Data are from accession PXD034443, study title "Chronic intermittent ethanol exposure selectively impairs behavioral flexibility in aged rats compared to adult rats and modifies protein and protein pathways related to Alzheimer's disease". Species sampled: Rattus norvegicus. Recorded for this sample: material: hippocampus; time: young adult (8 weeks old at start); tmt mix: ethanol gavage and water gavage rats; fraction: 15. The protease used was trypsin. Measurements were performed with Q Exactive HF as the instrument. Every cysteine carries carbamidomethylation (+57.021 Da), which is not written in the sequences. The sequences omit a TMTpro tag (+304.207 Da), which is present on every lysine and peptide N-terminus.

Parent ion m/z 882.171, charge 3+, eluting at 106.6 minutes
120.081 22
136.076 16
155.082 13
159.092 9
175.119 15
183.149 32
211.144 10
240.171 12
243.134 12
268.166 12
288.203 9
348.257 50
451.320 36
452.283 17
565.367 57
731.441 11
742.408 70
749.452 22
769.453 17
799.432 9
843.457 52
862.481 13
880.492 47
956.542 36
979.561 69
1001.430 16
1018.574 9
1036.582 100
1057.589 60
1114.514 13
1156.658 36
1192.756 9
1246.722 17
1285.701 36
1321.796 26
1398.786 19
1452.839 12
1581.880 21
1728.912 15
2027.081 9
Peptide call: FIPSMVGPILEVTLTPEVELR (confidence 99%)
Mods: only the fixed ones; Molecular formula: C116[13C]7H203N25[15N]2O34S; Matched intensity: 75%; Backbone bonds with an ion: 15 of 20; Organism: Rattus norvegicus; Observed mass: 2643.491 Da; Residues the ladder does not order: P3-S4, P8-I9, P16-E19
Peak assignments: {"immonium F": 120.081, "internal-GP": 155.082, "y1": 175.119, "internal-IP-CO": 183.149, "internal-IP": 211.144, "internal-LE": 243.134, "internal-GPI": 268.166, "y2": 288.203, "b1": 452.283, "b2": 565.367, "b4-H2O": 731.441, "y6": 742.408, "b4": 749.452, "y7": 843.457, "b5-H2O": 862.481, "b5": 880.492, "y8": 956.542, "b6": 979.561, "b7-H2O": 1018.574, "b7": 1036.582, "y9": 1057.589, "y10": 1156.658, "b9": 1246.722, "y11": 1285.701, "y12": 1398.786}